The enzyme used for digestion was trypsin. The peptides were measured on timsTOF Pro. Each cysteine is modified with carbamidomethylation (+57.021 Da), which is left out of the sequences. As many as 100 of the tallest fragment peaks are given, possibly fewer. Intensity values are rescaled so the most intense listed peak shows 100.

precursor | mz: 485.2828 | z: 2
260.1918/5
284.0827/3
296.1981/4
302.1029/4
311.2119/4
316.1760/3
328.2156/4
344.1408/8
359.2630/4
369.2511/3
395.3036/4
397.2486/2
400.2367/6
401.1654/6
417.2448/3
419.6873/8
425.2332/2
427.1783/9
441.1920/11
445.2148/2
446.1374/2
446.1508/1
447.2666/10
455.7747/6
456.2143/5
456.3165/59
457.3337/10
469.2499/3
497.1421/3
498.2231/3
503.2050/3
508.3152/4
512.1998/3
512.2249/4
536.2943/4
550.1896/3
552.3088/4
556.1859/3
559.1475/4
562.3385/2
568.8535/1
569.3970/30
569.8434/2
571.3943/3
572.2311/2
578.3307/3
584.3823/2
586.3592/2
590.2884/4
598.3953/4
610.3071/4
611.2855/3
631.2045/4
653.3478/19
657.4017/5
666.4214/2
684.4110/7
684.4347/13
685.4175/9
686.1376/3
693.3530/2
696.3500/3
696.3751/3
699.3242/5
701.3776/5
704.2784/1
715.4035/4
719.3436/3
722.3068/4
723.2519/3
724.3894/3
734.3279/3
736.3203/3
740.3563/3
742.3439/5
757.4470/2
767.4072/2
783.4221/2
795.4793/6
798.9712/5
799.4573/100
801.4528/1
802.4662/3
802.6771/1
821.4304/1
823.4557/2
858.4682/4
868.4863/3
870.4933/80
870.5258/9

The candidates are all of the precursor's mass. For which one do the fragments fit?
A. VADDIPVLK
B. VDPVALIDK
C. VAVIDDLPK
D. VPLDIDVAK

A, namely VADDIPVLK.

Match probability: 99%
Peak identities: 260.1918 [y2], 359.2630 [y3], 456.3165 [y4], 569.3970 [y5], 684.4347 [y6], 799.4573 [y7], 400.2367 [y7^2], 870.4933 [y8], 401.1654 [b4], 823.4557 [b8], 666.4214 [y6-H2O]